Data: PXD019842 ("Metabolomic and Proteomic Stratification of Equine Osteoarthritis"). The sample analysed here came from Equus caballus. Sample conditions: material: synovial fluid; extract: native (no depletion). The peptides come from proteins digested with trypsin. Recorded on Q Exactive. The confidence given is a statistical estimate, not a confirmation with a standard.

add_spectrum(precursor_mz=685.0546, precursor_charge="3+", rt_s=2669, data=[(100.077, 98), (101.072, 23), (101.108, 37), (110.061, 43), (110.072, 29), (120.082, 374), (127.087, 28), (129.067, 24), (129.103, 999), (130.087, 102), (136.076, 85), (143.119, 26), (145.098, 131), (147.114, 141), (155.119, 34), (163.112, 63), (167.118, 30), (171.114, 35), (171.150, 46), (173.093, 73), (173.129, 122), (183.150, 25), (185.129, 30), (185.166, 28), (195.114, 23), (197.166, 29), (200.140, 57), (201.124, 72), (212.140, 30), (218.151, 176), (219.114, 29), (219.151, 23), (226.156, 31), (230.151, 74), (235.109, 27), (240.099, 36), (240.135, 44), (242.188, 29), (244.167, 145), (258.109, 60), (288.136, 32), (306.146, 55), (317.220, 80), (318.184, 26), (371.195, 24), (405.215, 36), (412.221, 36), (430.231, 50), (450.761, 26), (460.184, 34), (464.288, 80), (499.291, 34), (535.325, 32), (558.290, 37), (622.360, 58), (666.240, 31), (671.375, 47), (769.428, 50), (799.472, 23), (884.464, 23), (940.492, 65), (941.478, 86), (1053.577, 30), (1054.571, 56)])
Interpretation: ATKEQLKTVLGN[+0.9840]FSAFVAK [95%]
Formula: C94H153N23O28; Matched intensity: 67%; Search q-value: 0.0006; Taxon: Equus caballus; Order not shown by the fragments: A1-T2, K3-E4
Assigned peaks: y1 (147.114) | y2 (218.151) | y3 (317.220) | y4 (464.288) | y5 (535.325) | y6 (622.360) | y7 (769.428) | y8 (884.464) | y9 (941.478) | y10 (1054.571) | b2 (173.093) | b4 (430.231) | b5 (558.290) | b6 (671.375) | b7 (799.472) | b8^2+ (450.761) | y1-H2O (129.103) | y1-NH3 (130.087) | y2-H2O (200.140) | y2-NH3 (201.124) | b4-H2O (412.221) | a2 (145.098) | internal FSA-H2O (288.136) | internal FSA (306.146) | internal AFV (318.184) | internal EQL (371.195) | internal SAFV (405.215) | internal KEQL (499.291) | imm(Q) (101.072) | imm(K) (101.108) | imm(F) (120.082)